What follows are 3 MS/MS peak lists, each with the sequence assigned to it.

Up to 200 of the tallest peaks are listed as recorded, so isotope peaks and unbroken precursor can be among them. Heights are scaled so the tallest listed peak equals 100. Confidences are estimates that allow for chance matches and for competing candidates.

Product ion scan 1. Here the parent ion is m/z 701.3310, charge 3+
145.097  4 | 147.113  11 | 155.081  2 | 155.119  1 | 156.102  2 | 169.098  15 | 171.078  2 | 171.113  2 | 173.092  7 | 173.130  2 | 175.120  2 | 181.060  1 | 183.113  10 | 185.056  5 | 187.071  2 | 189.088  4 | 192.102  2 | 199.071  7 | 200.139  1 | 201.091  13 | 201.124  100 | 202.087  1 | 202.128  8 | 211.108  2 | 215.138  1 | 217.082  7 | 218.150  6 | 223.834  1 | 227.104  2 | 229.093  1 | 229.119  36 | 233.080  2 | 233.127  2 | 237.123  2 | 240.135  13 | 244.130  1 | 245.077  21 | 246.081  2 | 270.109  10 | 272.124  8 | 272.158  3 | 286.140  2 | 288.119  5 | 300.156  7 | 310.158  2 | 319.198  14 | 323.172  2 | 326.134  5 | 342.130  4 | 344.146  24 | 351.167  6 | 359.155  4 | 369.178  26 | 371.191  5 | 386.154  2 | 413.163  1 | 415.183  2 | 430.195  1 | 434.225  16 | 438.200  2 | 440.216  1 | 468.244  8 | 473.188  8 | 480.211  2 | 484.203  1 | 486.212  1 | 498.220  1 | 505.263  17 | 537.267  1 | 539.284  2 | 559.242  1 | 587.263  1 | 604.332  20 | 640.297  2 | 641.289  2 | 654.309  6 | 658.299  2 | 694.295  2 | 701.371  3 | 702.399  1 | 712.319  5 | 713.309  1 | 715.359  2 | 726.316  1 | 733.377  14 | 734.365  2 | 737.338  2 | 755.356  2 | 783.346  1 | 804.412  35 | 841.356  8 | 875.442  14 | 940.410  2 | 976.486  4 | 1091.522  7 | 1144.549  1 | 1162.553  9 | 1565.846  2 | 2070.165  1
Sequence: DLDEPAAEVADTAAEVADTAK - high
PTMs: none
Elemental formula: C87H140N22O38
Share of listed intensity explained: 82%
Protein's organism: Sordaria macrospora
Peak identities:
145.097,int TA-CO
147.113,y1
155.081,int TA-H2O
169.098,int PA
171.113,int VA
173.092,int TA
187.071,int AD
189.088,int DT-CO
199.071,int DT-H2O
200.139,y2-H2O
201.124,a2
202.128,a2 iso1
211.108,b2-H2O
217.082,int DT
218.150,y2
227.104,int EP
229.119,b2
240.135,int PAA
244.130,y5-H2O(2+)
245.077,int DE
246.081,int DE iso1
270.109,int ADT-H2O
272.124,int AAE
286.140,int VAD
288.119,int ADT
300.156,int AEV
319.198,y3
326.134,b3-H2O
342.130,int DEP
344.146,b3
359.155,int ADTA
369.178,int EPAA
371.191,int AAEV
415.183,int EVAD
434.225,y4
468.244,int PAAEV
473.188,b4
505.263,y5
539.284,int PAAEVA
604.332,y6
712.319,b7
715.359,y7-H2O
733.377,y7
804.412,y8
841.356,b8
875.442,y9
1091.522,y11
1144.549,y12-H2O
1162.553,y12

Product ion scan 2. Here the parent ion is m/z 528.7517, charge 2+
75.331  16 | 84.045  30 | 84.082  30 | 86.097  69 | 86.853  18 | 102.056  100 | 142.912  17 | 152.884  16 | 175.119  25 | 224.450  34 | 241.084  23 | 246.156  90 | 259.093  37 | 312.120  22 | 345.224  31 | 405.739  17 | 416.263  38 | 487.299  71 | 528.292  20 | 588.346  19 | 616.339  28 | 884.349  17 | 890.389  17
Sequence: [Gln->pyro-Glu]-QAEEEAAVAR - high
PTMs: cyclisation to pyroglutamate on the N-terminus
Elemental formula: C43H69N13O18
Share of listed intensity explained: 63%
Protein's organism: Sordaria macrospora
Peak identities:
84.045,a1
102.056,immonium E
175.119,y1
241.084,int EE-H2O
246.156,y2
259.093,int EE
312.120,b3
345.224,y3
416.263,y4
487.299,y5
616.339,y6

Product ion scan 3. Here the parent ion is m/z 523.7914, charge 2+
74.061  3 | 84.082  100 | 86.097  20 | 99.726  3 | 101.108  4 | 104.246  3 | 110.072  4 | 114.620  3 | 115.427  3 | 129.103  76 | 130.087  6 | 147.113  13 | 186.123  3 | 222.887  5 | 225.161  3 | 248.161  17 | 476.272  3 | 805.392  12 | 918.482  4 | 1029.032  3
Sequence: KLAEEVETK - high
PTMs: none
Elemental formula: C45H79N11O17
Share of listed intensity explained: 91%
Protein's organism: Sordaria macrospora
Peak identities:
74.061,immonium T
84.082,immonium K-NH3
86.097,immonium L/I
101.108,a1
129.103,y1-H2O
130.087,y1-NH3
147.113,y1
225.161,b2-NH3
248.161,y2
476.272,y4
805.392,y7
918.482,y8

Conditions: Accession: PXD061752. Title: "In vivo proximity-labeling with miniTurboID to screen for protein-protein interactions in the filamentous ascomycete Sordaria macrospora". Source species: Sordaria macrospora. Mycelium grown 3 days in BMM, biotin pulse; lysis, Strep-Tactin affinity capture of biotinylated proteins, SDS-PAGE, in-gel trypsin digestion, C18 StageTips; nanoLC C18 on Q Exactive HF, data-dependent top10 HCD; MaxQuant LFQ. Enzymatic digestion was performed using trypsin. The measurements were made on Q Exactive HF. Multiply charged fragments may be listed at their singly charged m/z, since the data were charge-deconvoluted.